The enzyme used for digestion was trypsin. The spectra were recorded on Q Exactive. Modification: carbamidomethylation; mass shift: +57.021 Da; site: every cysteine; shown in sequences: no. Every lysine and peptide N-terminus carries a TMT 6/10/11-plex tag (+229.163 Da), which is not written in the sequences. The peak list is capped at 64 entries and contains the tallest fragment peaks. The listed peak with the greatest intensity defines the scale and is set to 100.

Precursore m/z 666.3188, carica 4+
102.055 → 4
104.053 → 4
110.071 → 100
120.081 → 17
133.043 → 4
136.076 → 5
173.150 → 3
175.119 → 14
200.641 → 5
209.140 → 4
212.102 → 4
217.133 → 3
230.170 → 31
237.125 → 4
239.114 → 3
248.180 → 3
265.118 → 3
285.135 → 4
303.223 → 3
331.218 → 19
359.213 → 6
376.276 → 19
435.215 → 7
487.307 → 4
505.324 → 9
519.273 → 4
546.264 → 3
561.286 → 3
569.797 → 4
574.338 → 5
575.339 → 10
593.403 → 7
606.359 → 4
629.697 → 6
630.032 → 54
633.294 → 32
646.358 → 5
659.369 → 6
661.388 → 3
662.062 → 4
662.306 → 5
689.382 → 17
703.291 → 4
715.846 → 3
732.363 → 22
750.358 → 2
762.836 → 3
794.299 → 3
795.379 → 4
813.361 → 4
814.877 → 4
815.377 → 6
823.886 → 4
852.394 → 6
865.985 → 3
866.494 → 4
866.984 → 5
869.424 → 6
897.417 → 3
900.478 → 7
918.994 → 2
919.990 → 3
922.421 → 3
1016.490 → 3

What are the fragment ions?
immonium H at 110.071, y5 at 633.294, cleaved tag at 230.170, y6 at 732.363, b1 at 331.218, immonium F at 120.081, b4 at 689.382, y1 at 175.119, b3 at 575.339, b6 at 900.478, y7^2 at 435.215, y7 at 869.424, y7-NH3 at 852.394, b12-NH3^2 at 815.377, immonium Y at 136.076, immonium E at 102.055, b7^2 at 519.273, b12^2 at 823.886, internal FH at 285.135, b12-H2O^2 at 814.877, precursor-NH3^4 at 662.062, b8^2 at 569.797, internal TY-CO at 237.125, y13^2 at 813.361, internal NP at 212.102, b10^2 at 715.846, internal HT at 239.114, internal TY at 265.118, a4 at 661.388, y8 at 1016.490, a1 at 303.223, b13^2 at 897.417, y12^2 at 762.836, y4 at 546.264, b8-NH3^2 at 561.286, b11-H2O^2 at 750.358

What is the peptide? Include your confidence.
1. TPFNPNHTYESEFHVSQNER (prob. 0.99)